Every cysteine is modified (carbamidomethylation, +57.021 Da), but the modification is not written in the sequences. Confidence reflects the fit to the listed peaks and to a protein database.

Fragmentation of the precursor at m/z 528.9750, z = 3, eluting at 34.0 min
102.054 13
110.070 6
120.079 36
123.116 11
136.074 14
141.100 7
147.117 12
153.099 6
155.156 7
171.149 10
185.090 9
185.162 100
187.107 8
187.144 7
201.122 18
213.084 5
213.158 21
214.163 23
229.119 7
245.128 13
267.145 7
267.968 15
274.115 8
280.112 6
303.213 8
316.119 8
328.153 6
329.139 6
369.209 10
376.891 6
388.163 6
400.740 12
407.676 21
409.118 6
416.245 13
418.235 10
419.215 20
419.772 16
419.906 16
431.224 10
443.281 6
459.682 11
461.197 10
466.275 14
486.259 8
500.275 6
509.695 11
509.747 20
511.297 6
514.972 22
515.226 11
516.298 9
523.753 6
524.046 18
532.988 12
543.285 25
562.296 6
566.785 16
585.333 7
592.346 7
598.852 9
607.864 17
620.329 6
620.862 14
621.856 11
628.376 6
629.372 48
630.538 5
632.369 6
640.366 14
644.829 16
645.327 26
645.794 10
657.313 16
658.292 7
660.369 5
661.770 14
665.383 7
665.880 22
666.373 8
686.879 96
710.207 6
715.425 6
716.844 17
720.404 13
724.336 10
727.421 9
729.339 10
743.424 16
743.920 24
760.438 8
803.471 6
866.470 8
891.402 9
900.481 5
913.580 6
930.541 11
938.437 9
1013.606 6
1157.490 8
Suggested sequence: VLDPFTIK[Carbamyl]PLDRK (prob. 85%)
PTMs: carbamylation on K8 | Formula: C73H121N19O20 | Share of listed intensity explained: 29% | Bond coverage: 7 of 12 | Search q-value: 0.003 | From protein: Transketolase (TKT, P29401) | Organism: Homo sapiens | Measured neutral mass: 1583.903 Da | Order taken from the database: P4-F5, T6-K8, P9-L10, R12-K13
Peaks accounted for: a2 (185.16), y11++ (686.88), y10++ (629.37), imm F (120.08), y12++ iso1 (743.92), b2 (213.16), y12++ (743.42), y10-NH3++ (620.86), y3 (418.24), y2 (303.21), y5 (628.38), y8 (1013.61)

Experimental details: Species sampled: Homo sapiens. Recorded for this sample: strain: HepaRG; material: differentiated HepaRG cells. Digestion protease: trypsin. Measurements were performed with 6550 iFunnel Q-TOF LC/MS as the instrument.